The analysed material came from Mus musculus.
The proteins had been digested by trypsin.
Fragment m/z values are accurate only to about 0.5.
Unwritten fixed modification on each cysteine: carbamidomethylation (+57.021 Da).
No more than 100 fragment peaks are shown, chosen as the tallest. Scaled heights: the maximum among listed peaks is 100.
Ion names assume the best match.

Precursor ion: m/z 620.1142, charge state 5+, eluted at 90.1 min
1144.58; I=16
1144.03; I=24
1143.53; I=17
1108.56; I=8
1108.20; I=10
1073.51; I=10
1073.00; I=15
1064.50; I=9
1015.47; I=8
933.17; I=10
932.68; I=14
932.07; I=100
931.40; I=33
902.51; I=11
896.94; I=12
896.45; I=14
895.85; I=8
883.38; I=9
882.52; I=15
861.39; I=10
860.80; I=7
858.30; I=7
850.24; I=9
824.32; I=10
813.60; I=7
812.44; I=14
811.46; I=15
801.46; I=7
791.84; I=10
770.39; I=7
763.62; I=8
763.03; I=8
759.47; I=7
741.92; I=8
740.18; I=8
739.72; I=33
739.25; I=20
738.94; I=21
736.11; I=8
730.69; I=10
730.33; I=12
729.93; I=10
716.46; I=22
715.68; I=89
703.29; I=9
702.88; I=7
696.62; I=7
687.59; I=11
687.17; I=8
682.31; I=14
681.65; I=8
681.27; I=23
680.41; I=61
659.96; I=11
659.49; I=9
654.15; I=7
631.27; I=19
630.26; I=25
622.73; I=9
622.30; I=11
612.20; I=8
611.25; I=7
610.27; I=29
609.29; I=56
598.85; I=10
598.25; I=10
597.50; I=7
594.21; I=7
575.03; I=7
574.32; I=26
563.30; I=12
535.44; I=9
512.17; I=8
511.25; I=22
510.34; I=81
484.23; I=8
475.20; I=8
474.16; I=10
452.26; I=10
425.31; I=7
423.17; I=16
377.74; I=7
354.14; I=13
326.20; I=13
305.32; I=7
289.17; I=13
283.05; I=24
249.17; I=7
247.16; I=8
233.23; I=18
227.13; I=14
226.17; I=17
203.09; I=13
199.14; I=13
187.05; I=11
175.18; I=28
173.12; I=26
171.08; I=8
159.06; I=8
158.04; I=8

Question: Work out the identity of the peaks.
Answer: {"175.18": "y(1)+ +R", "423.17": "y(3)+ +TF", "510.34": "y(4)+ +S", "609.29": "y(5)+ +V", "680.41": "y(6)+ +A", "811.46": "y(7)+ +M", "882.52": "y(8)+ +A", "1015.47": "y(20)++", "703.29": "b(6)+", "598.85": "b(10)++", "791.84": "b(14)++", "931.40": "b(17)++ +HAA", "715.68": "b(20)+++ +PQG", "1108.20": "b(21)++ +A", "1143.53": "b(22)++ +A", "158.04": "y(1)-NH3+", "233.23": "a(2)+", "511.25": "y(4)+ isotope", "610.27": "y(5)+ isotope", "681.27": "y(6)+ isotope", "883.38": "y(8)+ isotope"}

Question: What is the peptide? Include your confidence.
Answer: FLQEQGHRAEATTLHAAPQGAAMAVSTFR
P(correct): 0.99
Alternatives: none in contention

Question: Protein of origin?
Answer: Complement component C8 gamma chain (C8g, Q8VCG4), residues 62 to 90.

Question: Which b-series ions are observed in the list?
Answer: b6, b10, b14, b17, b20, b21 and b22.